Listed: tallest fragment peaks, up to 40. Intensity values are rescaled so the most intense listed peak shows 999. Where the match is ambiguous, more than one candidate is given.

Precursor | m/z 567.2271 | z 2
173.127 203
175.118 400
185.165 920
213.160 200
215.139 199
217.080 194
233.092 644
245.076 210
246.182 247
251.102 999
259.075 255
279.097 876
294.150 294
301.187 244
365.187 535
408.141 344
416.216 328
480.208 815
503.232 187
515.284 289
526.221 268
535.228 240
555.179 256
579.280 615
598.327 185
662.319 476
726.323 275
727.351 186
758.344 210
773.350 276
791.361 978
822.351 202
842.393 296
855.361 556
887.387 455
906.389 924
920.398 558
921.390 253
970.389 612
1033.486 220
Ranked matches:
- YDEM(+15.99)VDAM(+15.99)K - high
PTMs: oxidation on M4 and oxidation on M8; Elemental formula: C46H72N10O19S2; Error: -1.8 ppm; Bond coverage: 7 of 8; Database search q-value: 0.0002; Measured neutral mass: 1132.440 Da
Annotation:
173.127 203 = ?
175.118 400 = ?
185.165 920 = ?
213.160 200 = ?
215.139 199 = ?
217.080 194 = ?
233.092 644 = ?
245.076 210 = ?
246.182 247 = ?
251.102 999 = a2
259.075 255 = ?
279.097 876 = b2
294.150 294 = y2
301.187 244 = y3-CH4SO
365.187 535 = y3
408.141 344 = b3
416.216 328 = y4-CH4SO
480.208 815 = y4
503.232 187 = ?
515.284 289 = y5-CH4SO
526.221 268 = ?
535.228 240 = precursor-CH4SO++
555.179 256 = b4
579.280 615 = y5
598.327 185 = ?
662.319 476 = y6-CH4SO
726.323 275 = y6
727.351 186 = ?
758.344 210 = ?
773.350 276 = ?
791.361 978 = y7-CH4SO
822.351 202 = ?
842.393 296 = ?
855.361 556 = y7
887.387 455 = ?
906.389 924 = y8-CH4SO
920.398 558 = ?
921.390 253 = ?
970.389 612 = y8
1033.486 220 = ?

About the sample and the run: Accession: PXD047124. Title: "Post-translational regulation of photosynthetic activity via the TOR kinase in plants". This one is from Nicotiana benthamiana. Sample conditions: material: leaf; treatment: biotin labelling; time: 30 min; extract: streptavidin enrichment of biotinylated proteins. Proteins were subjected to digestion with trypsin. Measured on Q Exactive (HCD).